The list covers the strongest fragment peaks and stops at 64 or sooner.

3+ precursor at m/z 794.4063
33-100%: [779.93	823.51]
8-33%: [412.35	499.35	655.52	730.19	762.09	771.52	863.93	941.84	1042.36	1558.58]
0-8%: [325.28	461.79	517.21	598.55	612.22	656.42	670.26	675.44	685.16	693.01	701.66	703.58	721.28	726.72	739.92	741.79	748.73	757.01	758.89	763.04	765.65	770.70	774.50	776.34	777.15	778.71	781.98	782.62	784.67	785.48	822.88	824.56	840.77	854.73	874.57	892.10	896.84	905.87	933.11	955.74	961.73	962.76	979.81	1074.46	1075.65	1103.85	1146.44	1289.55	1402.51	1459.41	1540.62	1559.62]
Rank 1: GAGVQGSQNGSVSC[+57.0215]IGVPAGVPGGIR - 90%
PTMs: carbamidomethylation on C14 | Calculated mass: 2380.1917 Da | Precursor error: +2.2 ppm | Intensity explained: 69% | Cleavages seen: 8 of 25 | Taxon: Acetobacterium wieringae
Fragment matches: 779.93 is b(17)²⁺, 823.51 is y(9), 941.84 is b(21)²⁺, 499.35 is y(5), 1558.58 is b(17), 730.19 is b(16)²⁺, 412.35 is y(9)²⁺, 655.52 is y(7), 1042.36 is b(12), 863.93 is b(19)²⁺, 598.55 is y(6), 824.56 is y(9) 13C, 461.79 is y(10)²⁺, 656.42 is y(7) 13C, 1402.51 is b(15), 933.11 is b(21)-H2O²⁺, 1559.62 is b(17) 13C, 1289.55 is b(14)

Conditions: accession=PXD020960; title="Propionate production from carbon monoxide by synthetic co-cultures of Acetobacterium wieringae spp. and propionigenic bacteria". Species listed for the study: Acetobacterium wieringae and Anaerotignum neopropionicum DSM 3847. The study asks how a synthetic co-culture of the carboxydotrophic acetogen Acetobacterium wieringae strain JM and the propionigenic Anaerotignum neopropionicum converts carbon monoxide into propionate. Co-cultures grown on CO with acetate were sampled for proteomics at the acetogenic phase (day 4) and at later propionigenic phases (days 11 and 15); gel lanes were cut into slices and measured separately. Cell pellets lysed in SDS buffer with sonication; 60 µg protein run shortly on SDS-PAGE, lane cut into four slices, reduced, alkylated, in-gel trypsin digested, C18 cleanup; nanoLC C18 reversed phase, LTQ-Orbitrap XL positive mode, data-dependent CID MS/MS, label-free quantitation. Digestion was done with trypsin. Fragmentation mode: CID. Fragments were measured at unit resolution, so match them within 0.5 m/z.